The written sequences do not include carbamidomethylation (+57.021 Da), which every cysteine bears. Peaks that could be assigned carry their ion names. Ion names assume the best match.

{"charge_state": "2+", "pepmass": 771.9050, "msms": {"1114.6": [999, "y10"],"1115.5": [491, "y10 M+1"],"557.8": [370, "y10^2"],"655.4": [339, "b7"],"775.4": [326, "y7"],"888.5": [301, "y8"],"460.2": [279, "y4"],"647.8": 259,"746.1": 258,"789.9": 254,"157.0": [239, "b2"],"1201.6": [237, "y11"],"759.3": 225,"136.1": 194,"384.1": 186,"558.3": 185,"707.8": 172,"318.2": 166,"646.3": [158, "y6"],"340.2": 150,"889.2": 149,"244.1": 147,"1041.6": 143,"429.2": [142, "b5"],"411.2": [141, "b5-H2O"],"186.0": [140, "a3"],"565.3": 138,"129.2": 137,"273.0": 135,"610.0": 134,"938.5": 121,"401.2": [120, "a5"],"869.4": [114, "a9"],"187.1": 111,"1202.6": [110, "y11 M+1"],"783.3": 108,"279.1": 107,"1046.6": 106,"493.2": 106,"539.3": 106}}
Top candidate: GVGQSPEIEGETLVK
Confidence in the match: 99%
Modified residues: none
Monoisotopic mass: 1541.7937 Da
Intensity explained: 54%
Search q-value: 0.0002
Protein match: Uncharacterized protein (Tery_3393, Q10Z30)
Taxon: Trichodesmium erythraeum
Observed mass: 1541.795 Da

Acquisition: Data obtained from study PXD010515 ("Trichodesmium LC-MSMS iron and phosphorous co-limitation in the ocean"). Biological source: Trichodesmium erythraeum IMS101. The protein sample was treated with trypsin for digestion. Tandem mass spectra were obtained on Orbitrap Fusion. Expect fragment mass errors of up to 0.5 m/z.